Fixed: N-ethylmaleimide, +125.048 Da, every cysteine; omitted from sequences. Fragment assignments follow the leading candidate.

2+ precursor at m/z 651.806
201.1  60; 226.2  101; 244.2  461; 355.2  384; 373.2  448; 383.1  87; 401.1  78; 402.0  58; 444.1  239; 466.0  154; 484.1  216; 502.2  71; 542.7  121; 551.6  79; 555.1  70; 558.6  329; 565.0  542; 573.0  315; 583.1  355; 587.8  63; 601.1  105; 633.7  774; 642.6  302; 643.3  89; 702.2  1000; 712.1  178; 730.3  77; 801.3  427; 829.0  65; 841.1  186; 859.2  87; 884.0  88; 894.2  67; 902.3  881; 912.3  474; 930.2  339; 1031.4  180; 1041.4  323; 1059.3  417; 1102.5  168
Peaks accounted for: 244.2 (y2), 373.2 (y3), 444.1 (y4), 573.0 (y5), 702.2 (y6), 801.3 (y7), 902.3 (y8), 1031.4 (y9), 1102.5 (y10), 551.6 (y10(2+)), 201.1 (b2), 502.2 (b5), 601.1 (b6), 730.3 (b7), 859.2 (b8), 930.2 (b9), 1059.3 (b10), 226.2 (y2-H2O), 555.1 (y5-H2O), 542.7 (y10-H2O(2+)), 383.1 (b4-H2O), 484.1 (b5-H2O), 583.1 (b6-H2O), 712.1 (b7-H2O), 841.1 (b8-H2O), 912.3 (b9-H2O), 1041.4 (b10-H2O), 642.6 (precursor-H2O(2+))
Peptide: EAAETVEEAEPK
Certainty: confident
Elemental formula: C54H87N13O24; Explained intensity: 74%; Bonds covered: 9 of 11; Observed mass: 1301.597 Da; Residues whose order the peaks leave open: E1-A2, P11-K12

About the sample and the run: Protein cleavage by trypsin. MS/MS on Orbitrap Fusion Lumos, fragmentation by CID. MS2 resolution: low (0.5 m/z tolerance).